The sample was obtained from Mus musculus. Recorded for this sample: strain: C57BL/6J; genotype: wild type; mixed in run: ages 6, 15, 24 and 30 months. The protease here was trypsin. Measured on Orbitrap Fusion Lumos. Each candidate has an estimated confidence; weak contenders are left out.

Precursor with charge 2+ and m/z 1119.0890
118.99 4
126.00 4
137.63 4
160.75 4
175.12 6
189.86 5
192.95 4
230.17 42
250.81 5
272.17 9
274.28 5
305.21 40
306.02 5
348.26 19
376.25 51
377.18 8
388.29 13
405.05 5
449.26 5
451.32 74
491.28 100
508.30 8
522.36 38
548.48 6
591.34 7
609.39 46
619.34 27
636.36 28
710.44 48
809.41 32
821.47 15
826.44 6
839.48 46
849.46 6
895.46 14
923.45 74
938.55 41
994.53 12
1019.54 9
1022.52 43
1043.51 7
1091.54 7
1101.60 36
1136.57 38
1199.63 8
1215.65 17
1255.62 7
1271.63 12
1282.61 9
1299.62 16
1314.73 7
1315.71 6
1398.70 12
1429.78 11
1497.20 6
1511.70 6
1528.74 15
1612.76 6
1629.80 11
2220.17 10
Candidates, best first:
1. [+304.2071]-ADQW[+3.9949]NVNYVETSAK[+304.2071]: 90%
Modifications: a TMTpro tag on the N-terminus, oxidation to kynurenine on W4 and a TMTpro tag on K14
Chemical formula: C86[13C]14H155N21[15N]4O32
Error: +0.6 ppm
Backbone bonds with an ion: 13 of 13
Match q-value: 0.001
From protein: Ras-related protein Ral-A (Rala, P63321)
Observed mass: 2236.163 Da
Stretches of unproven order: none
Identified fragments: 305.21 [tag ion]; 348.26 [a1]; 376.25 [b1]; 377.18 [int. VNY]; 451.32 [y1]; 491.28 [b2]; 522.36 [y2]; 591.34 [a3]; 609.39 [y3]; 619.34 [b3]; 710.44 [y4]; 809.41 [b4]; 821.47 [y5-H2O]; 839.48 [y5]; 895.46 [a5]; 923.45 [b5]; 938.55 [y6]; 994.53 [a6]; 1022.52 [b6]; 1101.60 [y7]; 1136.57 [b7]; 1215.65 [y8]; 1271.63 [a8]; 1282.61 [b8-NH3]; 1299.62 [b8]; 1314.73 [y9]; 1398.70 [b9]